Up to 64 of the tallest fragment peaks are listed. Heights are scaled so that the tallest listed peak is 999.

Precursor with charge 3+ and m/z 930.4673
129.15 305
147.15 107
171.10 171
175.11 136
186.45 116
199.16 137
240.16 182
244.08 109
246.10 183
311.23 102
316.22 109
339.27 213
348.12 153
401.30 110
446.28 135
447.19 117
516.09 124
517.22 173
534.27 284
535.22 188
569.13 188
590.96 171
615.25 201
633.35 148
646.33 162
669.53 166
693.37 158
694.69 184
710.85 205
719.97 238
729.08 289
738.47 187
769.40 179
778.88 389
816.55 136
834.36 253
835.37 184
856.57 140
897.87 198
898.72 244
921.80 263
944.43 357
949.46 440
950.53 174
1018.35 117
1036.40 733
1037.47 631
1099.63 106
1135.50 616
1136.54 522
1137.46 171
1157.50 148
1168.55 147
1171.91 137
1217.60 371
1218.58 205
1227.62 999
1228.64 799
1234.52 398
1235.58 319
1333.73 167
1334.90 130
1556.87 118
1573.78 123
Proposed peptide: KSPGVSLDGSTSTPAAVVVSDSTEAAEAR (0.99)
Modified residues: none
Monoisotopic mass: 2788.3727 Da
Observed mass: 2788.380 Da
Annotation: y1 = 175.11 | y2 = 246.10 | y4 = 446.28 | y5 = 517.22 | y6 = 646.33 | y8 = 834.36 | y9 = 949.46 | y10 = 1036.40 | y11 = 1135.50 | y12 = 1234.52 | y13 = 1333.73 | y15^2 = 738.47 | b13 = 1217.60 | b15^2 = 693.37 | b16^2 = 729.08 | b17^2 = 778.88 | y10-18 = 1018.35 | b2-17 = 199.16 | b16-18^2 = 719.97 | b17-18^2 = 769.40 | y9 isotope = 950.53 | y11 isotope = 1136.54 | b13 isotope = 1218.58 | y12 isotope = 1235.58 | y13 isotope = 1334.90

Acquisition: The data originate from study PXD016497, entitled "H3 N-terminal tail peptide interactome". The sample comes from Xenopus laevis. The sample: material: egg extract; extract: biotinylated H3.3 N-terminal tail peptide pull-down, streptavidin beads. Cleaved with trypsin. The measurements used Orbitrap Fusion as the mass spectrometer and HCD for fragmentation. Fragment tolerance: 0.5 m/z.